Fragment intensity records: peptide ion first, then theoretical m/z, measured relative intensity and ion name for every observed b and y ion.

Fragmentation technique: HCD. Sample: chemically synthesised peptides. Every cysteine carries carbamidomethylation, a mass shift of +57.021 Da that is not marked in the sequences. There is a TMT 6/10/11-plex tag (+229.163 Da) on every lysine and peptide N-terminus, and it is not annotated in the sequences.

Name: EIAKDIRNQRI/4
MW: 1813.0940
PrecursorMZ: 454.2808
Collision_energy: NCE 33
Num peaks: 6
343.706 400 y5++
359.213 20 b1
400.248 779 y6++
450.800 20 b4++
508.313 999 b5++
530.305 20 y4

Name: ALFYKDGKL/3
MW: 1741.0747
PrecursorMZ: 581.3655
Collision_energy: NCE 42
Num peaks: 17
301.207 999 b1
414.291 639 b2
489.360 60 y2
509.837 80 y5++
541.344 60 b5++
546.381 739 y3
561.360 350 b3
591.368 110 y6++
598.858 310 b6++
627.368 30 b7++
661.408 220 y4
664.903 170 y7++
721.445 130 y8++
724.423 120 b4
1018.666 30 y5
1181.729 30 y6
1328.798 10 y7

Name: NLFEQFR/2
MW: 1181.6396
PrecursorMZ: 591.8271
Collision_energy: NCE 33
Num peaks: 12
175.119 839 y1
322.187 120 y2
344.213 509 b1
450.246 649 y3
457.297 579 b2
579.289 110 y4
604.366 729 b3
726.357 320 y5
733.408 999 b4
839.441 300 y6
861.467 779 b5
1008.535 230 b6

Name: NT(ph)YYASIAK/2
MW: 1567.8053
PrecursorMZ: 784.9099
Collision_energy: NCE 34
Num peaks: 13
344.213 619 b1
376.276 999 y1
447.313 779 y2
525.227 230 b2
560.397 270 y3
647.429 579 y4
688.290 50 b3
718.466 529 y5
851.354 130 b4
881.529 549 y6
922.391 70 b5
1044.593 919 y7
1193.544 50 b8

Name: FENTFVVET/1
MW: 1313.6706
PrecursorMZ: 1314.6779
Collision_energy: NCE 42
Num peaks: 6
377.239 589 b1
506.281 819 b2
620.324 999 b3
721.372 679 b4
868.440 290 b5
967.509 50 b6

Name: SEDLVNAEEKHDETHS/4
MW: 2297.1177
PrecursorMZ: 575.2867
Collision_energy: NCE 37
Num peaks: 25
243.109 130 y2
317.202 20 b1
344.156 60 y3
363.146 10 y6++
446.245 80 b2
471.227 10 y10+++
473.199 30 y4
509.241 20 y11+++
541.775 40 y7++
542.264 30 y12+++
561.272 999 b3
588.226 40 y5
606.296 50 y8++
609.316 20 b12+++
618.301 20 y14+++
670.818 70 y9++
674.356 779 b4
706.336 110 y10++
725.285 40 y6
763.358 220 y11++
773.424 150 b5
787.427 10 b10++
812.892 30 y12++
869.434 10 y13++
887.467 40 b6

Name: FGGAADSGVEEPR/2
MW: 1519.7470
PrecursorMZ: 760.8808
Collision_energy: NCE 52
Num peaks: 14
175.119 809 y1
272.172 999 y2
377.239 150 b1
401.214 30 y3
434.260 100 b2
491.282 190 b3
530.257 20 y4
562.319 220 b4
633.356 80 b5
686.347 10 y6
748.383 180 b6
773.379 50 y7
835.415 50 b7
892.436 80 b8

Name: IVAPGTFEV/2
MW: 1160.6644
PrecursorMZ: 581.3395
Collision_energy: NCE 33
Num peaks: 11
118.086 50 y1
247.129 70 y2
343.254 120 b1
394.197 40 y3
442.323 260 b2
513.360 999 b3
649.319 70 y6
667.434 250 b5
768.482 849 b6
915.550 240 b7
1044.593 60 b8

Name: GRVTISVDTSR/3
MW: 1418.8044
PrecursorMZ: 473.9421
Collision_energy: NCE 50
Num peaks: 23
175.119 999 y1
222.150 390 b2++
262.151 160 y2
271.684 20 b3++
287.192 220 b1
322.208 100 b4++
363.199 769 y3
378.750 50 b5++
422.266 180 b6++
443.293 60 b2
471.800 30 b7++
478.226 190 y4
529.314 110 b8++
542.361 20 b3
577.294 70 y5
643.409 40 b4
664.326 210 y6
756.493 30 b5
777.410 50 y7
843.525 40 b6
878.458 50 y8
977.526 20 y9
1057.620 10 b8

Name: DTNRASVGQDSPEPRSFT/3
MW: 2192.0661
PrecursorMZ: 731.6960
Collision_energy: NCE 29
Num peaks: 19
120.066 10 y1
345.197 60 b1
358.698 50 b4++
417.211 30 y7++
437.733 20 b6++
487.267 20 b7++
515.778 20 b8++
579.807 40 b9++
607.320 559 y5
637.320 999 b10++
680.836 150 b11++
729.363 30 b12++
736.362 10 y6
793.884 859 b13++
833.415 70 y7
920.447 240 y8
924.945 50 y17++
1035.474 30 y9
1220.554 20 y11

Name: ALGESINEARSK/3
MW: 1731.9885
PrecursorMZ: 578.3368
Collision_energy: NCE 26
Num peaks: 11
301.207 160 b1
310.208 20 y3++
345.727 999 y4++
376.276 100 y1
410.248 30 y5++
414.291 90 b2
463.308 250 y2
467.269 30 y6++
471.313 40 b3
523.811 30 y7++
567.327 340 y8++